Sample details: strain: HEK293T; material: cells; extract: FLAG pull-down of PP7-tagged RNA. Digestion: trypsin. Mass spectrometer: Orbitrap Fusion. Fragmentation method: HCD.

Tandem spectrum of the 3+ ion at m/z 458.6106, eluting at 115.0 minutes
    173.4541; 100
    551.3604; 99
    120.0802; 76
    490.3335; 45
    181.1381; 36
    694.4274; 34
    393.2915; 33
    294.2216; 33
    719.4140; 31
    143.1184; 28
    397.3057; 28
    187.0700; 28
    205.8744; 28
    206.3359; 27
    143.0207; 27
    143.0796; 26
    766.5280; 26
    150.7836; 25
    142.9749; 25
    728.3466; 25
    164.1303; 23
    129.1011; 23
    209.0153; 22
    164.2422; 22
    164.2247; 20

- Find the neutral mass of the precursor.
  1372.810 Da, where the mass equals 3 times (m/z − 1.00728).

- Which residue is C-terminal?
  It is arginine (R).

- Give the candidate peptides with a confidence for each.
  K[Label:2H(4)]PLFFGEGTVLR[Label:13C(6)] (99%)

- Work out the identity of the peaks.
  181.1381	y1
294.2216	y2
393.2915	y3
551.3604	y5
490.3335	b4
694.4274	b6
719.4140	y7-H2O
187.0700	internal GE
120.0802	immonium F

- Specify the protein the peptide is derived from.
  Cytosolic purine 5'-nucleotidase (NT5C2, P49902), residues 292 to 303.